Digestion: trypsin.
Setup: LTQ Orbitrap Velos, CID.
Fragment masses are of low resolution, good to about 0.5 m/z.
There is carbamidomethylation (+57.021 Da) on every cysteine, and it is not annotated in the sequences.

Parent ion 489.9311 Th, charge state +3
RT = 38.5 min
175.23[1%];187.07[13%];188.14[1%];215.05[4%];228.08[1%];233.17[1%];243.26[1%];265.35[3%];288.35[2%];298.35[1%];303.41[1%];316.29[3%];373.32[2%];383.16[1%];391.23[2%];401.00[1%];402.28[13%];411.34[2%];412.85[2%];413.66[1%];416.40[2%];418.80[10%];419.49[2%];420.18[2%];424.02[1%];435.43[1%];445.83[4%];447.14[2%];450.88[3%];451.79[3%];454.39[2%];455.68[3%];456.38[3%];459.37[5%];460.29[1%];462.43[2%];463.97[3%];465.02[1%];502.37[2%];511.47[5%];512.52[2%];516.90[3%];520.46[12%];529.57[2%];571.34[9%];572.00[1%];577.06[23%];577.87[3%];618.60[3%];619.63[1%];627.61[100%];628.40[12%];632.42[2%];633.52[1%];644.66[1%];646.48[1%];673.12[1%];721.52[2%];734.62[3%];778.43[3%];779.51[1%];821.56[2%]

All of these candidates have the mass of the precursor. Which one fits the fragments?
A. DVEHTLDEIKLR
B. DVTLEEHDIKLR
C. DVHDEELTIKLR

DVTLEEHDIKLR, listed as B.

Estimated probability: 0.99
Fragment ions: 627.61 is y10^2, 577.06 is y9^2, 187.07 is a2, 520.46 is y8^2, 418.80 is y10^3, 215.05 is b2, 265.35 is y4^2, 455.68 is y7^2, 316.29 is b3, 391.23 is y6^2